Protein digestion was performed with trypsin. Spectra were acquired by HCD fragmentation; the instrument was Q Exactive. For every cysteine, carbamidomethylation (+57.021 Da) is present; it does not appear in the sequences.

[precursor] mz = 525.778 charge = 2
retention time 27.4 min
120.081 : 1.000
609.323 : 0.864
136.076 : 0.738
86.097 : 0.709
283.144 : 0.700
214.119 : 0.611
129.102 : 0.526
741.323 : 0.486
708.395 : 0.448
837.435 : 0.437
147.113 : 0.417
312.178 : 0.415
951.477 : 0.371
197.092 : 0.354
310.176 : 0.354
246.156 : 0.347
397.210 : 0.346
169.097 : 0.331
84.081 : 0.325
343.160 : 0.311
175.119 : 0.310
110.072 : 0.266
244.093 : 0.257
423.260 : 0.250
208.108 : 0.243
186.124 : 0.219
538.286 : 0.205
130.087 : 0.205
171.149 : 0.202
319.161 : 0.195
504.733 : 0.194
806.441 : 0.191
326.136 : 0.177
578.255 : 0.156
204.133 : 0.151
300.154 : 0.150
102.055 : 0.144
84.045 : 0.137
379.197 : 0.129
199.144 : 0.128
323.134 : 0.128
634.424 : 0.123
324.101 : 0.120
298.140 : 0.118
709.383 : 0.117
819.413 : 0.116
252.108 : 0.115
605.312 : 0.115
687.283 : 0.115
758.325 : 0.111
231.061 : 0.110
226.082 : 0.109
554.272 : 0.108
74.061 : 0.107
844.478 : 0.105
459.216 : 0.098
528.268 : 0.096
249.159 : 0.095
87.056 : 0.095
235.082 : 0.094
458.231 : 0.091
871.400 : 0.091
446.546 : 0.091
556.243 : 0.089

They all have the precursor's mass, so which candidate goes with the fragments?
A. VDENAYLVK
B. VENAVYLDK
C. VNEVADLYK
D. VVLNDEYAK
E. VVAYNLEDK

Option: C; peptide: VNEVADLYK. Matching the b and y ions to the spectrum gives 2 for A, 5 for B, 10 for C, 3 for D and 3 for E.

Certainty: 99%
Peak identities: 147.113 y1+, 310.176 y2+, 423.260 y3+, 538.286 y4+, 609.323 y5+, 708.395 y6+, 837.435 y7+, 951.477 y8+, 214.119 b2+, 343.160 b3+, 129.102 y1-H2O+, 130.087 y1-NH3+, 197.092 b2-NH3+, 326.136 b3-NH3+, 186.124 a2+, 226.082 NE-H2O internal, 244.093 NE internal, 300.154 EVA internal, 84.045 imm. E-H2O, 84.081 imm. K-NH3, 86.097 imm. L/I, 87.056 imm. N, 102.055 imm. E, 136.076 imm. Y